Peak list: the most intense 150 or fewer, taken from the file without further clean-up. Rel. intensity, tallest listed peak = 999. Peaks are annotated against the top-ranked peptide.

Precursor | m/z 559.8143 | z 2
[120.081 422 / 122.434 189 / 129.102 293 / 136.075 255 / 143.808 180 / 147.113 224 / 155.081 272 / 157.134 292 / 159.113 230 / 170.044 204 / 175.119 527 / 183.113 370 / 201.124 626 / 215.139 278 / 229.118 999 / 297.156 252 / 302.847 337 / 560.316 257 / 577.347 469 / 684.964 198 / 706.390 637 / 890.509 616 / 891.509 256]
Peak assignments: y1 175.119; y5 577.347; y6 706.390; y8 890.509; b2 229.118; a2 201.124; Imm-F 120.081; y8 isotope 891.509
Proposed peptide: VEAIEGVVFR
P(correct): 90%
Mods: none; Elemental formula: C51H83N13O15; Theoretical neutral mass: 1117.6132 Da; Precursor error: +0.8 ppm; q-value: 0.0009; Source protein: Chromosome partition protein (mukB, B4ET39); Location: 157-166; Species: Proteus mirabilis; Order not shown by the fragments: V1-E2, A3-I4, G6-F9

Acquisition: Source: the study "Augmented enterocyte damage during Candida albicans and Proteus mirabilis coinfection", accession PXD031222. Species in the dataset: Candida albicans and Proteus mirabilis HI4320. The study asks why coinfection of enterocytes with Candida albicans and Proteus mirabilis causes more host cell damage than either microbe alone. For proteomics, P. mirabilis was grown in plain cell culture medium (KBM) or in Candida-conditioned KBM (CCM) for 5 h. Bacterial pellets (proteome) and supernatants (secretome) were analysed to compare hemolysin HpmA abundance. Experimental condition: strain: HI4320; medium: KBM cell culture medium; treatment: none (unconditioned medium); time: 5 h. The protein sample was treated with trypsin for digestion. Acquired on Q Exactive HF.